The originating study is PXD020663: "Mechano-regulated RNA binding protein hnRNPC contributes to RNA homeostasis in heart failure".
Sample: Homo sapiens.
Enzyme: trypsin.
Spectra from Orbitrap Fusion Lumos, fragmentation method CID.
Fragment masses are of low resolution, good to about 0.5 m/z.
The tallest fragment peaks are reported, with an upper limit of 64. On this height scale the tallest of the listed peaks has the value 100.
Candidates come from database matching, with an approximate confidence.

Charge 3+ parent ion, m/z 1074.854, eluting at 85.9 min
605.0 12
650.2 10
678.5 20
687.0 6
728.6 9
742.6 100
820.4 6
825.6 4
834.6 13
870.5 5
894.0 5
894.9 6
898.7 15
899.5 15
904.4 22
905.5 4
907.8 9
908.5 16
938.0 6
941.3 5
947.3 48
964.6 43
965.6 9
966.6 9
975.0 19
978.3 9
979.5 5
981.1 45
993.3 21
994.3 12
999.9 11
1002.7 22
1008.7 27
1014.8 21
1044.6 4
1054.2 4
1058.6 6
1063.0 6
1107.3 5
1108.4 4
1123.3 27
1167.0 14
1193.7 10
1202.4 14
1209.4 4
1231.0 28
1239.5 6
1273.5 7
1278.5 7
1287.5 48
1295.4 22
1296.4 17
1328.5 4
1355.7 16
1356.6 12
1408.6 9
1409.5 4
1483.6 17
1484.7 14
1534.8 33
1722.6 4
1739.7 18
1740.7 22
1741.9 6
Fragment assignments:
- 650.2: y5
- 820.4: y7 +GI
- 978.3: y9 +SA
- 1107.3: y10 +E
- 1295.4: y12 +GM
- 1408.6: y13 +I
- 1739.7: y16 +PSF
- 870.5: y16(2+)
- 605.0: b7(2+)
- 678.5: b8(2+) +F
- 1483.6: b9 +Q
- 742.6: b9(2+)
- 834.6: b11(2+) +PS
- 907.8: b12(2+) +F
- 964.6: b13(2+) +I
- 993.3: b14(2+) +G
- 1058.6: b15(2+) +M
- 1123.3: b16(2+) +E
- 1167.0: b17(2+) +S
- 1202.4: b18(2+) +A
- 1231.0: b19(2+) +G
- 1287.5: b20(2+) +I
- 904.4: b21(3+) +H
- 947.3: b22(3+) +E
- 981.1: b23(3+) +T
- 1014.8: b24(3+) +T
- 1355.7: b8 or b21(2+)
- 979.5: y9 13C
- 1108.4: y10 13C
- 1296.4: y12 13C
- 1409.5: y13 13C
- 1484.7: b9 13C
- 1740.7: y16 13C
Peptide: [TMTpro]-FRC[Carbamidomethyl]PETLFQPSFIGMESAGIHETTY, 0.99
PTMs: a TMTpro tag on the N-terminus and carbamidomethylation on C3; Formula: C139[13C]7H217N33[15N]2O43S2; Theoretical neutral mass: 3221.5486 Da; Measured neutral mass: 3221.540 Da; Termini: one end was not made by the enzyme; Residues the ladder does not order: F1-L7, P10-S11